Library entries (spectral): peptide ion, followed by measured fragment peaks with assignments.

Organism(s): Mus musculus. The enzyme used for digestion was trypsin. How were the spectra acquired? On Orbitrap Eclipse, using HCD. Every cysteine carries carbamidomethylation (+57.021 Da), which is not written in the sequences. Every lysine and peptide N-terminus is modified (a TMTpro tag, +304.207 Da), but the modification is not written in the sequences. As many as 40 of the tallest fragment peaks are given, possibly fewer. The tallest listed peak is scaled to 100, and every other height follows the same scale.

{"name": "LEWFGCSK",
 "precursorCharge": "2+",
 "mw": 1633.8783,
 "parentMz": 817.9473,
 "peak_mz": [110.072,138.055,181.599,230.171,232.177,233.181,305.215,388.288,390.304,418.299,451.320,519.347,538.353,547.341,661.458,698.383,705.426,733.421,755.404,776.992,852.365,852.493,880.489,902.472,933.433,937.510,1069.543,1088.551,1097.538,1184.573,1199.580,1217.593,1330.677,1397.848,1405.722,1473.749,1474.746,1477.757,1478.761,1479.765],
 "RelativeIntensity": [11,7,27,38,10,14,44,13,37,70,49,19,32,100,8,26,36,59,84,23,7,19,44,60,9,17,13,43,16,12,9,35,17,7,15,40,54,40,53,71],
 "label": ["","","","","","","whole tag","","a1","b1","y1","a2","y2","b2","","y3","a3","b3","y4","","","a4","b4","y5","","b5","a6","y6","b6","b7","y7-H2O","y7","","","","","","","",""]}
Confidence in the match: 99%

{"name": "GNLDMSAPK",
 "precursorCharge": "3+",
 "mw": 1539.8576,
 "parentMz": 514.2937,
 "peak_mz": [181.604,201.069,219.080,229.118,230.170,233.180,272.107,272.675,274.690,295.185,298.086,305.215,316.096,352.699,362.236,388.288,435.211,448.284,450.318,451.320,452.730,475.277,476.279,547.370,548.373,561.369,589.364,619.410,687.364,703.389,704.391,706.443,729.422,835.432,894.468,904.453,922.464,965.505,975.491,993.501],
 "RelativeIntensity": [2,8,3,3,5,2,2,8,37,2,2,6,8,2,5,5,2,3,2,41,3,2,53,3,94,8,29,4,3,3,100,5,2,10,2,18,7,2,2,2],
 "label": ["","internal MS-H2O","internal MS","internal LD","","","","","y2++","","","whole tag","","","b1","","","a2","","y1","","","b2","","y2","a3","b3","y3","b4-NH3","","b4","y4","","b5","a6","b6-H2O","b6","a7","b7-H2O","b7"]}
Confidence in the match: 99%